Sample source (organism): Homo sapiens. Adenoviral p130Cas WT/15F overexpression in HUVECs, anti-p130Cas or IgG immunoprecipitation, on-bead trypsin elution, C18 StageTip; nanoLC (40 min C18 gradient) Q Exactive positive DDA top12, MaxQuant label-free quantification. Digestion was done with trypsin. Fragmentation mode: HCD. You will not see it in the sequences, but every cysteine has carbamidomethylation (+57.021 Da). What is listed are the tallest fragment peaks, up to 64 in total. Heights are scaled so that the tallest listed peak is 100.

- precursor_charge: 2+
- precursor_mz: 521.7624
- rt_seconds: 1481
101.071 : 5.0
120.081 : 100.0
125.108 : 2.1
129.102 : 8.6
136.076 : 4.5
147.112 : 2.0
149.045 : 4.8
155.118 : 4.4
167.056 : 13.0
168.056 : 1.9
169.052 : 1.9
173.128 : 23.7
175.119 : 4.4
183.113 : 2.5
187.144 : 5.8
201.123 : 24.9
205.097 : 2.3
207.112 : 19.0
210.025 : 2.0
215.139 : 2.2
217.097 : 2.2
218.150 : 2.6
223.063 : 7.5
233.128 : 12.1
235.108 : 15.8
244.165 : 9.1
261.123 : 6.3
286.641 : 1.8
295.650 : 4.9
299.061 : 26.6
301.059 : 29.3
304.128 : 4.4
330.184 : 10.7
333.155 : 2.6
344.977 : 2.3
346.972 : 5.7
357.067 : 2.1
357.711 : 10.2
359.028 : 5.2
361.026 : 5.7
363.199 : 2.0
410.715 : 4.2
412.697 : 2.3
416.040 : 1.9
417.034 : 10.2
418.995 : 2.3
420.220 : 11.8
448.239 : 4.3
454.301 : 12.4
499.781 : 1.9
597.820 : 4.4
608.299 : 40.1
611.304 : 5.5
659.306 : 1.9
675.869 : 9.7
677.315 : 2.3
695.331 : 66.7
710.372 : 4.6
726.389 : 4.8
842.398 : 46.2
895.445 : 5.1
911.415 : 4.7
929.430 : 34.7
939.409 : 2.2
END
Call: LSFSSTGSTR, probability 99%
Modifications: none
Formula: C43H71N13O17
Backbone bonds with an ion: 7 of 9
Protein: Enhancer of filamentation 1 (NEDD9, Q14511)
Protein positions: 368-377
Annotation: 120.081 (immonium F); 173.128 (a2); 175.119 (y1); 183.113 (b2-18); 201.123 (b2); 207.112 (int SF-28); 217.097 (int SF-18); 235.108 (int SF); 295.650 (y6-18(2+)); 330.184 (b3-18); 363.199 (y3); 412.697 (y8-18(2+)); 420.220 (y4); 608.299 (y6); 677.315 (y7-18); 695.331 (y7); 842.398 (y8); 911.415 (y9-18); 929.430 (y9)